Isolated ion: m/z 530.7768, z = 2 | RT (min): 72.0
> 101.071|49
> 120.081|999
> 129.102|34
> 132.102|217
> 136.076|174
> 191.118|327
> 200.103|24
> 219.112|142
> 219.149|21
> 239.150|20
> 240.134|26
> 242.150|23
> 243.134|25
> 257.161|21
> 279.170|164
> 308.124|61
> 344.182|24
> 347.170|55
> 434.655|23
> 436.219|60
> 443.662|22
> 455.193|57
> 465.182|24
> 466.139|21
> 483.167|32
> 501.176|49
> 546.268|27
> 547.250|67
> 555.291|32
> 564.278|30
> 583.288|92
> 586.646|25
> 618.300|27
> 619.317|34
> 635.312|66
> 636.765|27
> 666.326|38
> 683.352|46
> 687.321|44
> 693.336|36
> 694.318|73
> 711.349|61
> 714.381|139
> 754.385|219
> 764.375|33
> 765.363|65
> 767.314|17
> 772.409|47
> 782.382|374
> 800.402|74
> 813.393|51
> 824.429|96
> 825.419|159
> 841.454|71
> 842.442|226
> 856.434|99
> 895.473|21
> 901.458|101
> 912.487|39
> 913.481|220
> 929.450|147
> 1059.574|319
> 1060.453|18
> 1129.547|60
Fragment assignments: 132.102: y1, 279.170: y2, 714.381: y6, 842.442: y7, 913.481: y8, 219.112: b2, 347.170: b3, 619.317: b6, 782.382: b7, 929.450: b8, 824.429: y7-H2O, 825.419: y7-NH3, 895.473: y8-H2O, 764.375: b7-H2O, 765.363: b7-NH3, 191.118: a2, 754.385: a7, 901.458: a8, 200.103: internal-AQ, 257.161: internal-QK, 308.124: internal-SGY, 436.219: internal-KSGY, 455.193: internal-SGYF, 101.071: imm(Q), 120.081: imm(F), 136.076: imm(Y)
Interpretation: FAQKSGYFL [secure, 99%]
Modified residues: none
Monoisotopic mass: 1059.5389 Da
Bond coverage: 6 of 8
Protein: Multivesicular body subunit 12A (MVB12A, Q96EY5)
Species: Homo sapiens
Neutral mass: 1059.539 Da
Residues the ladder does not order: K4-G6

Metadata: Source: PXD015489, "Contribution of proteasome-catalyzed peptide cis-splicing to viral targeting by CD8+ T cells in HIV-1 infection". Origin (species): Homo sapiens. The study asks whether proteasome-catalyzed peptide cis-splicing generates HLA class I-bound HIV-1 epitopes on infected cells. HLA-I peptides were immunoprecipitated from HIV-1-infected and uninfected human cell lines (C8166 T cells and CD4.221 single HLA allele transfectants) and sequenced de novo by LC-MS/MS to find spliced viral peptides. The peptides went into the measurement without being digested by a protease. MS used: Orbitrap Fusion Lumos.